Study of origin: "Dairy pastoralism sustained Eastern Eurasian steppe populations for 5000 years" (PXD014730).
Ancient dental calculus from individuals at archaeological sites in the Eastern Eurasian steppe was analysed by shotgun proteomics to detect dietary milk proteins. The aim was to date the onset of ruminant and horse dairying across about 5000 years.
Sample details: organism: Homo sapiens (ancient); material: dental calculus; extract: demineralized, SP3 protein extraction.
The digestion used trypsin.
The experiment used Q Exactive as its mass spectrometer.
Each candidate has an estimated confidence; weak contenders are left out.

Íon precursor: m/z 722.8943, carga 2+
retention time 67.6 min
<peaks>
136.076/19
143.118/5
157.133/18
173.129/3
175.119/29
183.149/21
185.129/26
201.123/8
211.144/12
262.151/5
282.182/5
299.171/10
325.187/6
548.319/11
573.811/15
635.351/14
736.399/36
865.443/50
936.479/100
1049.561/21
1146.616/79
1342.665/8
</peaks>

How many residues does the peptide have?
The peptide has 13 residues.

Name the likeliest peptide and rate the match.
LANPLAETSPYLR [99%]

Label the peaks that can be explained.
m/z 175.119: y1
m/z 548.319: y4
m/z 635.351: y5
m/z 736.399: y6
m/z 865.443: y7
m/z 936.479: y8
m/z 1049.561: y9
m/z 1146.616: y10
m/z 573.811: y10++
m/z 185.129: b2
m/z 299.171: b3
m/z 157.133: a2
m/z 183.149: PL-CO internal
m/z 211.144: PL internal
m/z 282.182: PLA internal
m/z 325.187: NPL internal
m/z 136.076: imm(Y)

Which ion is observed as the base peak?
m/z 936.479 represents y8, namely the last 8 residues (AETSPYLR), charge 1+.

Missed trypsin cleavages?
No, none.

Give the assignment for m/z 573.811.
m/z 573.811, ion y10++, the last 10 residues (PLAETSPYLR), charge 2+.